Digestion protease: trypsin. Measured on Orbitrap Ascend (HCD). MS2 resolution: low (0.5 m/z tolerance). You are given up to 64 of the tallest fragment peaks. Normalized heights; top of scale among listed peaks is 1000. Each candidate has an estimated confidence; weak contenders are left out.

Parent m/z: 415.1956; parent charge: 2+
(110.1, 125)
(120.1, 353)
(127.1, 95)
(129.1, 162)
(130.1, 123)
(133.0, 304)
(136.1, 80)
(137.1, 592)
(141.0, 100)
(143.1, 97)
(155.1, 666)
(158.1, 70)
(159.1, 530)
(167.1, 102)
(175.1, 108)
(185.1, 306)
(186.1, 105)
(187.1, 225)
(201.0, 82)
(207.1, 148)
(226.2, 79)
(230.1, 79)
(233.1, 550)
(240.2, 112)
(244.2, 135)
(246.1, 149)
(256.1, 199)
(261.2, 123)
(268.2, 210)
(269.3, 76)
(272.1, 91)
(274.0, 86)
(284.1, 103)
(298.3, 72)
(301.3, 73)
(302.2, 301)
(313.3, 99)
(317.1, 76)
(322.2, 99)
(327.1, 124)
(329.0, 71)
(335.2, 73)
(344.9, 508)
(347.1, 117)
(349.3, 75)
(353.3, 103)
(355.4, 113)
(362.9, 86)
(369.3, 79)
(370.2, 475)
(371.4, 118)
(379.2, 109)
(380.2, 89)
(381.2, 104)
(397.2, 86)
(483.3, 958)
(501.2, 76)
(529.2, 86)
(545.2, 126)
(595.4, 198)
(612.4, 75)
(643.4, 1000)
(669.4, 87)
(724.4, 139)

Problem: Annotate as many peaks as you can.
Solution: 185.1 [y1], 256.1 [y2], 370.2 [y3], 483.3 [y4], 643.4 [y5], 322.2 [y5++], 187.1 [b2], 347.1 [b3], 167.1 [y1-H2O], 329.0 [b3-H2O], 159.1 [a2]

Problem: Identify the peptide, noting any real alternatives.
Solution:
1. DAC[Carbamidomethyl]LNAR[Label:13C(6)15N(4)], probability 99%

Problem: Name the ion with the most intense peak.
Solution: The ion observed at m/z 643.4 is y5. It represents the last 5 residues (CLNAR), charge 1+.

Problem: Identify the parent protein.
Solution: Sarcoplasmic/endoplasmic reticulum calcium ATPase 2 (ATP2A2, P16615), residues 667 to 673.

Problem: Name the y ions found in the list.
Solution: y1, y2, y3, y4 and y5.